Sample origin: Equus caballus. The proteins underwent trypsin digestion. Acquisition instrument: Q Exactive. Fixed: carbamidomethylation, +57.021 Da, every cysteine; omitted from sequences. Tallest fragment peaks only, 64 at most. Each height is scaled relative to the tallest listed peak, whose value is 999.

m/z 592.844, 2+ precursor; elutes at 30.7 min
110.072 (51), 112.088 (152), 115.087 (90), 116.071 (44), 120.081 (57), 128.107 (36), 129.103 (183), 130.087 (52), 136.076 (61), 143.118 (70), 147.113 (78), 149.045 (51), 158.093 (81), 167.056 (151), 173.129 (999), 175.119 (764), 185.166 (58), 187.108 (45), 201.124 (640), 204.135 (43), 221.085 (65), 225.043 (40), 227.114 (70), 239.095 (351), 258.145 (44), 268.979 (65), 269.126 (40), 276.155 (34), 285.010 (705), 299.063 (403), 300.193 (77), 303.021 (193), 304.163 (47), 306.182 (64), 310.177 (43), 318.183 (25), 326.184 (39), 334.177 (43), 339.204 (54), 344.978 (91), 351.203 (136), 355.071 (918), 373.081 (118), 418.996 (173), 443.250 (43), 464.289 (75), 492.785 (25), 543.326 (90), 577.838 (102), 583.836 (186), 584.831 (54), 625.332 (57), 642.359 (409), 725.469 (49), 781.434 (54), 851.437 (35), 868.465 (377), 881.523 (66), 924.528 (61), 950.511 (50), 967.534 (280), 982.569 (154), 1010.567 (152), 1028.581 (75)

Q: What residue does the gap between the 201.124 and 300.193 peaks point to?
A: For a gap of 99.069, the match is valine (V), with residue mass 99.068.

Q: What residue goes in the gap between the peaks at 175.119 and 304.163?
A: They sit 129.044 apart, and that matches glutamate (E) (residue mass 129.043).

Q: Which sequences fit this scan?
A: SLVSRPLQER
Confidence: firm, 99%

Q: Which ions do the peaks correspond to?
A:
175.119 → y(1)
304.163 → y(2)
642.359 → y(5)
443.250 → y(7)++
492.785 → y(8)++
201.124 → b(2)
300.193 → b(3)
543.326 → b(5)
881.523 → b(8)
1010.567 → b(9)
158.093 → y(1)-NH3
625.332 → y(5)-NH3
781.434 → y(6)-NH3
868.465 → y(7)-NH3
967.534 → y(8)-NH3
173.129 → a(2)
982.569 → a(9)
583.836 → parent-H2O++
187.108 → internal-VS
339.204 → internal-PLQ
112.088 → R-NH3 immonium

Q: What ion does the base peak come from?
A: The signal at m/z 173.129 is annotated a(2): the first 2 residues (SL), charge 1+, minus CO.

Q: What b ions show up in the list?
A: b2, b3, b5, b8 and b9.

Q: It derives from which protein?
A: Apolipoprotein E (APOE, F6VBP9), residues 208 to 217.